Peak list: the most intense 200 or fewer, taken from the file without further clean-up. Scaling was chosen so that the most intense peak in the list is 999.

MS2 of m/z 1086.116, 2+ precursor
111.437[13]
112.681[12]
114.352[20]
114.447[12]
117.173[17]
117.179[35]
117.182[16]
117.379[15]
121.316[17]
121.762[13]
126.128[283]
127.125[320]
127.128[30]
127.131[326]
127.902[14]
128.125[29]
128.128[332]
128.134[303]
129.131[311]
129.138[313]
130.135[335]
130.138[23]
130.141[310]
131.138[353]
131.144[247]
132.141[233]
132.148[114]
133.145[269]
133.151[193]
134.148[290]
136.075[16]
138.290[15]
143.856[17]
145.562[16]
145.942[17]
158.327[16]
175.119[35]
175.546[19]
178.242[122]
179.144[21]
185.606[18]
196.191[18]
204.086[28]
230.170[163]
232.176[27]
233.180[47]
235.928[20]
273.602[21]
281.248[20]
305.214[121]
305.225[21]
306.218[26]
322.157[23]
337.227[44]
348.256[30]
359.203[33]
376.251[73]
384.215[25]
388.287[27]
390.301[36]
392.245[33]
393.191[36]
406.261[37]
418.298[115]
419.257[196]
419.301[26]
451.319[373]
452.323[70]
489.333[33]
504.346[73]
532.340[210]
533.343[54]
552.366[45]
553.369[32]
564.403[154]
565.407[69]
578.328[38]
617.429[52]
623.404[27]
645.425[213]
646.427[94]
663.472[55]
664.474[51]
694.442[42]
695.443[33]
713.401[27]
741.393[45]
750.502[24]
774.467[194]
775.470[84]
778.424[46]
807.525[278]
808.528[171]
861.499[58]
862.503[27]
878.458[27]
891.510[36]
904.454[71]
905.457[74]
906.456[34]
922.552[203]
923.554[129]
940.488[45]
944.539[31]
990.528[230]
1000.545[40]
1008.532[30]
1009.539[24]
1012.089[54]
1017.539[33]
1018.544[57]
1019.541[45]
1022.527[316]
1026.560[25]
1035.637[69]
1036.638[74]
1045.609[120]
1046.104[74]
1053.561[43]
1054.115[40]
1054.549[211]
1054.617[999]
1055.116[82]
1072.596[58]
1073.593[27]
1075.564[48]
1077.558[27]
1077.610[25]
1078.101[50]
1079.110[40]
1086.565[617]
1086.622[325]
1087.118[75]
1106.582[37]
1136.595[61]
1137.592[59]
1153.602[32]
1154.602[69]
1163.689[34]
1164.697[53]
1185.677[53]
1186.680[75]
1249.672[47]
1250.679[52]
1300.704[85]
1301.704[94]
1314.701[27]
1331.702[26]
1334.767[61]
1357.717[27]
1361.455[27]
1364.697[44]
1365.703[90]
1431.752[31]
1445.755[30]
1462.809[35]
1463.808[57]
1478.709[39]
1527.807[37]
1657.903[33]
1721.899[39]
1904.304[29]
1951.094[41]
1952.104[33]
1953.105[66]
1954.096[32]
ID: (tmtpro)-NLIESM(ox)QIN(deam)GSVLK(tmtpro)
How sure: confident
Backbone bonds with an ion: 13 of 13; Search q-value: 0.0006; Taxon: Homo sapiens; Observed mass: 2170.217 Da; Residues the ladder does not order: none
Identified fragments: 451.32 y1, 564.40 y2, 663.47 y3, 750.50 y4, 807.53 y5, 922.55 y6, 1035.64 y7, 1163.69 y8, 419.26 b1, 532.34 b2, 645.43 b3, 774.47 b4, 861.50 b5, 1008.53 b6, 1136.60 b7, 1249.67 b8, 1364.70 b9, 1462.81 y11-CH4SO, 944.54 b6-CH4SO, 990.53 b6-H2O, 1072.60 b7-CH4SO, 1185.68 b8-CH4SO, 1300.70 b9-CH4SO, 1357.72 b10-CH4SO, 504.35 a2, 617.43 a3, 1054.12 prec-CH4SO(2+), 1077.61 prec-NH3(2+), 305.21 whole tag, 126.13 reporter ion, 127.13 reporter ion, 127.13 reporter ion, 127.13 reporter ion, 128.13 reporter ion, 128.13 reporter ion, 128.13 reporter ion, 129.13 reporter ion, 129.14 reporter ion, 130.14 reporter ion, 130.14 reporter ion, 130.14 reporter ion, 131.14 reporter ion, 131.14 reporter ion, 132.14 reporter ion, 132.15 reporter ion, 133.15 reporter ion, 133.15 reporter ion, 134.15 reporter ion, 306.22 whole tag 13C, 452.32 y1 13C, 533.34 b2 13C, 565.41 y2 13C, 646.43 b3 13C, 775.47 b4 13C, 808.53 y5 13C, 862.50 b5 13C, 923.55 y6 13C, 1009.54 b6 13C, 1036.64 y7 13C, 1073.59 b7-CH4SO 13C, 1137.59 b7 13C, 1186.68 b8-CH4SO 13C, 1250.68 b8 13C, 1301.70 b9-CH4SO 13C, 1463.81 y11-CH4SO 13C

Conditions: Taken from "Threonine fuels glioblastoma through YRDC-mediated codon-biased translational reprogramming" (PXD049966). Source species: Homo sapiens. Protein digestion was performed with trypsin. Mass spectrometer: Orbitrap Fusion Lumos. Fragmentation method: HCD.